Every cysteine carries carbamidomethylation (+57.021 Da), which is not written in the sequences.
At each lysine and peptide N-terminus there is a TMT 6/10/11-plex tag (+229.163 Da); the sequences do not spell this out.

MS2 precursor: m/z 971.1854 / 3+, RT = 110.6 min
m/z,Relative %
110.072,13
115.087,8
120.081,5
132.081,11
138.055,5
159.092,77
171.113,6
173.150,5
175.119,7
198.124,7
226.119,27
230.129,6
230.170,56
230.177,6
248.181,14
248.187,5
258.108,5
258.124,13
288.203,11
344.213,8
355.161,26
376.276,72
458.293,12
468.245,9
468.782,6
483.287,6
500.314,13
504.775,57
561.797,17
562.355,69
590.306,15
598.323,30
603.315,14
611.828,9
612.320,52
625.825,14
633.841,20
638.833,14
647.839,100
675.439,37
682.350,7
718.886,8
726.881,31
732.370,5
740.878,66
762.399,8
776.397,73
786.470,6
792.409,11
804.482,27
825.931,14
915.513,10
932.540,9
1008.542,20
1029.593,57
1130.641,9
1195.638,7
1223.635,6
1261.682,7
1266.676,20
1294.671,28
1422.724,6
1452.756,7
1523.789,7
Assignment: NRPPGAADNTAWAVMTPQELWK
P(correct): 99%
Modifications: only the fixed ones | Error: +4.4 ppm | Explained intensity: 79% | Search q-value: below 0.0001 | Protein match: Clustered mitochondria protein homolog (CLUH, O75153) | Protein's organism: Homo sapiens
Annotation: b11++ 647.839; immonium W 159.092; b13++ 776.397; y1 376.276; y2 562.355; b12++ 740.878; y6 1029.593; b8++ 504.775; cleaved tag 230.170; b10++ 612.320; y3 675.439; b11 1294.671; internal PQ 226.119; y4 804.482; internal PQE 355.161; b8 1008.542; a11 1266.676; b9++ 561.797; b11-H2O++ 638.833; b10-H2O++ 603.315; b14++ 825.931; b2 500.314; internal AW 258.124; y5-NH3 915.513; y7 1130.641; internal PQEL 468.245; y5 932.540; b1 344.213; y8 1261.682; internal PQ-CO 198.124; a10 1195.638; internal AV 171.113; y4-H2O 786.470; b10 1223.635; internal AW-CO 230.129; b2-NH3 483.287; internal QE 258.108; b12-NH3++ 732.370

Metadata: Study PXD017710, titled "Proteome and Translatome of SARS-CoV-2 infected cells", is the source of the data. In terms of species, the sample is from Homo sapiens. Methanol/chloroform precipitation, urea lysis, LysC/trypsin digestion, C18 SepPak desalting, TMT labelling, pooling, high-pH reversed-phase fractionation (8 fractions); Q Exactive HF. Sample details: run type: fraction series; material: cells; fraction: 6. The proteins underwent trypsin digestion. Measured on Q Exactive HF (HCD).